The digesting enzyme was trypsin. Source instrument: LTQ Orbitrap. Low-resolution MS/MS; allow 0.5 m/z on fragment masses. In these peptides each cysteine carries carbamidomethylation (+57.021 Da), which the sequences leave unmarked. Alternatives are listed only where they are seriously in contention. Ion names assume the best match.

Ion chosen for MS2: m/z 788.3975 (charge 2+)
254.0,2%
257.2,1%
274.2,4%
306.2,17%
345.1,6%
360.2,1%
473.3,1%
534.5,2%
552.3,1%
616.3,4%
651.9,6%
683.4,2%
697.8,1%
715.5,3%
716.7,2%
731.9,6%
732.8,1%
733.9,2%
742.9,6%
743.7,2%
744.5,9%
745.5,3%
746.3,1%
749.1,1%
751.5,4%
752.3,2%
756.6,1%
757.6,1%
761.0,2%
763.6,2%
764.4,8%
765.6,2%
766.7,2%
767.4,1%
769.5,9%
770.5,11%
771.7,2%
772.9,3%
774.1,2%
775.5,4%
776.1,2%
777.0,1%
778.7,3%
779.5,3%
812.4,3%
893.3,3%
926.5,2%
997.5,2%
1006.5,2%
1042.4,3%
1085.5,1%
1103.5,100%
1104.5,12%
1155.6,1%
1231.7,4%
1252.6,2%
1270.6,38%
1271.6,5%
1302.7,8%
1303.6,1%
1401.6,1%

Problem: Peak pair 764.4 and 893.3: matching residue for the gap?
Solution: Measured gap 128.9 versus residue mass 129.0: a match to glutamate (E).

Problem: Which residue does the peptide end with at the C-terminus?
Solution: Arginine, written R.

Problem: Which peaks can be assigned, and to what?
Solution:
306.2	y2 +MR
534.5	y4 +LD
764.4	y6 +TE
893.3	y7 +E
1103.5	y9 +PL
1231.7	y10 +K
616.3	y10++
1302.7	y11 +A
651.9	y11++
731.9	y12++ +C
274.2	b2 +IC
345.1	b3 +A
473.3	b4 +K
683.4	b6 +PL
812.4	b7 +E
1042.4	b9 +TE
1155.6	b10 +L
1270.6	b11 +D
1401.6	b12 +M
1252.6	b11-H2O
779.5	precursor-H2O++
765.6	y6 M+1
1104.5	y9 M+1
1271.6	b11 M+1
1303.6	y11 M+1

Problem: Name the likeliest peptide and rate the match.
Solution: ICAKPLETELDMR (99%)

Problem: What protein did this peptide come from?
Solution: ADP-ribosylation factor guanine nucleotide-exchange factor SEC7 (SEC7, P11075), residues 510 to 522.